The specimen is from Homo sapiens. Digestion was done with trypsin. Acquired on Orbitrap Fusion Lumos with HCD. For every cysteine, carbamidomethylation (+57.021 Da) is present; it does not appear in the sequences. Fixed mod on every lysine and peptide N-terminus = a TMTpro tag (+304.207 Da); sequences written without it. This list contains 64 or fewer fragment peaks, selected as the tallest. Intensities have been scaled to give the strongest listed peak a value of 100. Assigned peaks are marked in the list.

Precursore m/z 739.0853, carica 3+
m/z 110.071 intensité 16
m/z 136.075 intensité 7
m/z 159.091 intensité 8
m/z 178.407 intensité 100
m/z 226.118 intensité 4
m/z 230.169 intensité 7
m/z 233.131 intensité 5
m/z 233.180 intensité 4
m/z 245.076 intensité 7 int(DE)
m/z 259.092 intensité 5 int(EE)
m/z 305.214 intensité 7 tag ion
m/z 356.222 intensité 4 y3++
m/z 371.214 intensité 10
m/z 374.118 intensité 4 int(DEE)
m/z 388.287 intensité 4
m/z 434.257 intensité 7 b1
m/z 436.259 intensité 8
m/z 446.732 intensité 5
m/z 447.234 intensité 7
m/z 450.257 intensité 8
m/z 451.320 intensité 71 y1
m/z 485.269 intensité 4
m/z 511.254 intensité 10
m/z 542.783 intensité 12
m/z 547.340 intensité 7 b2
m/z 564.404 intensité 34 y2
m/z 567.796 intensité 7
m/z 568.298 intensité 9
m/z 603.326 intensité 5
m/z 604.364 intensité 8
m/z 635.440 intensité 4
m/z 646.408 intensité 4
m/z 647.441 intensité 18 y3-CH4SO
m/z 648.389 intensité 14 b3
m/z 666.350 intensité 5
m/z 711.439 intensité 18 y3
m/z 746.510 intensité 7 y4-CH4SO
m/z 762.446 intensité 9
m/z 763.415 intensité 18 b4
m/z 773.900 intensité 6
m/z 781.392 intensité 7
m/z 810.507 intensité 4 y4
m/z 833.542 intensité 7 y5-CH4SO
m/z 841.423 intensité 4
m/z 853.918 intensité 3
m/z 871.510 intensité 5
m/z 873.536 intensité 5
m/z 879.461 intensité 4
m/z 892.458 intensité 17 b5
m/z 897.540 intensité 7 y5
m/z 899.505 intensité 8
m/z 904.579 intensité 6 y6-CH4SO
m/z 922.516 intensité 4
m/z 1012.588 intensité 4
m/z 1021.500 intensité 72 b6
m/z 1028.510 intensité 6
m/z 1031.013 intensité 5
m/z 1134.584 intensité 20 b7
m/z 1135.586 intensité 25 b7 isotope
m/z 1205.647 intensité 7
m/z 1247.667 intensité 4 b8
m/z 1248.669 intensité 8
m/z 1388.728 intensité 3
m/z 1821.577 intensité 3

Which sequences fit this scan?
  ELTDEEILASVM[Oxidation]IK: very strong

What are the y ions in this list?
y1, y2, y3, y4 and y5.